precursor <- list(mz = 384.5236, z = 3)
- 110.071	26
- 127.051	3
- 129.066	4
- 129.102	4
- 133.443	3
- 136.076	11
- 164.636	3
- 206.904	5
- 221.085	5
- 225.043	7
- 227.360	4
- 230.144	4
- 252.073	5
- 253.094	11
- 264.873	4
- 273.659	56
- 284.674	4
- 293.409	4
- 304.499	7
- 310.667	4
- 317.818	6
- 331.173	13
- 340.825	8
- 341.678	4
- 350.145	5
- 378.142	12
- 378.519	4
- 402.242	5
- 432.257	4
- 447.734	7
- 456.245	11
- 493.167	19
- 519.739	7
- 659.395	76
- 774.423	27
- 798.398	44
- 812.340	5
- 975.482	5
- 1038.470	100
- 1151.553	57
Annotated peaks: 110.071 immonium H | 304.499 y8^3+ | 350.145 a3 | 378.142 b3 | 378.519 precursor-H2O^3+ | 432.257 y4 | 447.734 y8-NH3^2+ | 456.245 y8^2+ | 493.167 b4 | 659.395 y6 | 774.423 y7 | 1151.553 precursor
Candidates, best first:
  [Gln->pyro-Glu]-QEHDARGRSI 0.90
Modified residues: cyclisation to pyroglutamate on the N-terminus | Elemental formula: C46H74N18O17 | Calculated monoisotopic mass: 1150.5479 Da | Precursor error: +0.9 ppm | Matched intensity: 43% | Measured neutral mass: 1150.549 Da | Order not shown by the fragments: Q1-E2, A5-R6, G7-I10

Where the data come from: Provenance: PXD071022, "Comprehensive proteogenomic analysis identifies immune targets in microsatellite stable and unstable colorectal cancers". Organism(s): Homo sapiens. Sample details: material: primary tumor tissue (large intestine); clinical group: mucinous adenocarcinoma; extract: HLA class I peptides (W6/32 immunoprecipitation). Was there a digestion step? No, the peptides were measured without protease treatment. The instrument used was Orbitrap Ascend.